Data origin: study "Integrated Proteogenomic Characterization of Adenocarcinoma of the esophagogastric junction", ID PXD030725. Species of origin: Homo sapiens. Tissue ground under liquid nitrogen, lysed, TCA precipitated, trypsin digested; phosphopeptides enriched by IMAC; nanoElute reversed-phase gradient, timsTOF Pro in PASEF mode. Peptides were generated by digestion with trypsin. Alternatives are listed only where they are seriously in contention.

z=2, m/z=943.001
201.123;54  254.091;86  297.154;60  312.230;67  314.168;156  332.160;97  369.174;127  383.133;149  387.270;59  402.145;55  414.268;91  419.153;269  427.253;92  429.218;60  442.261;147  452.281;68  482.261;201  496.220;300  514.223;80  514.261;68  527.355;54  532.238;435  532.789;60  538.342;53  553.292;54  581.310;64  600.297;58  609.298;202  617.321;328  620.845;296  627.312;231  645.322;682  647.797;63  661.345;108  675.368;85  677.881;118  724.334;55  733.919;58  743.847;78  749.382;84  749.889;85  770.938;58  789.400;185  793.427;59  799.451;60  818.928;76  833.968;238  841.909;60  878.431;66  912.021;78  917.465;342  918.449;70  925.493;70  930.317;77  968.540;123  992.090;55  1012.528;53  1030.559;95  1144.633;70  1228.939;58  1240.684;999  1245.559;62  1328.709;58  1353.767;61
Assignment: W(+31.99)AELLPLLQQC(+57.02)QVVR
Probability correct: 0.90
Modified residues: dioxidation on W1 and carbamidomethylation on C11
Formula: C84H137N23O24S
Intensity explained: 52%
Backbone bonds with an ion: 8 of 14
Protein's organism: Homo sapiens
Observed mass: 1883.987 Da
Identified fragments:
m/z 314.168: int. AEL
m/z 419.153: b3
m/z 427.253: int. AELL
m/z 514.223: b4-H2O
m/z 532.238: b4
m/z 620.845: y10++
m/z 627.312: b5-H2O
m/z 645.322: b5
m/z 661.345: y5
m/z 733.919: y12++
m/z 789.400: y6
m/z 833.968: y14++
m/z 917.465: y7
m/z 968.540: b8
m/z 1030.559: y8
m/z 1240.684: y10
m/z 1353.767: y11